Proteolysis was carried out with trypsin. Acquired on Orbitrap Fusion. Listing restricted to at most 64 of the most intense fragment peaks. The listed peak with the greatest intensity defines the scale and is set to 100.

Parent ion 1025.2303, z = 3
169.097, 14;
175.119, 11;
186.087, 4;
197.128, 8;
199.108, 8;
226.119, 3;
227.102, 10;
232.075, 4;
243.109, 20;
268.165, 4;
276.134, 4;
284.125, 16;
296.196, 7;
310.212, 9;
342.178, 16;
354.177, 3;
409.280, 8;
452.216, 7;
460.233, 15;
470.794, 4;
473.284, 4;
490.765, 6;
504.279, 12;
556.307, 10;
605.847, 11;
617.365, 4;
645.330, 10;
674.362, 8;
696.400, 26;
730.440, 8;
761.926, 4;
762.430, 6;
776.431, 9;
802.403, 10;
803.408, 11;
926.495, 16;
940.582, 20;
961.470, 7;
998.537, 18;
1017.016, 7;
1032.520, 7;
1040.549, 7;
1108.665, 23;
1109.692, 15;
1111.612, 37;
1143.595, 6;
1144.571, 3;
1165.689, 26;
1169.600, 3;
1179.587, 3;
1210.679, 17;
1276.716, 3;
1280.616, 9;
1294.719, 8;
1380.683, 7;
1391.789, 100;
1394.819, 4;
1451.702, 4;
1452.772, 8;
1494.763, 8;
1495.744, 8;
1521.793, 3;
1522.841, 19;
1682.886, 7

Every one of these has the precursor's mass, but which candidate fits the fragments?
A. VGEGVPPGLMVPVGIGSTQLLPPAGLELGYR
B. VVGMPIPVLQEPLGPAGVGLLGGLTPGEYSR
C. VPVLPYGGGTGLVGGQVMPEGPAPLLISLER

C: VPVLPYGGGTGLVGGQVMPEGPAPLLISLER.

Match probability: 98%
Peak labels:
169.097	int. PA
175.119	y1
186.087	int. GQ
197.128	b2
199.108	int. PE-28
226.119	int. GPA
227.102	int. PE
243.109	int. GGQ
284.125	int. PEG
296.196	b3
310.212	int. PVL
342.178	int. VGGQ
409.280	b4
452.216	int. PEGPA
470.794	y8^2+
504.279	y4
617.365	y5
696.400	y13^2+
730.440	y6
761.926	y14^2+
762.430	y14^2+ M+1
940.582	y8
998.537	b11
1108.665	y10
1111.612	b12
1165.689	y11
1210.679	b13
1276.716	y12-18
1294.719	y12
1391.789	y13
1452.772	b16
1522.841	y14
1682.886	b18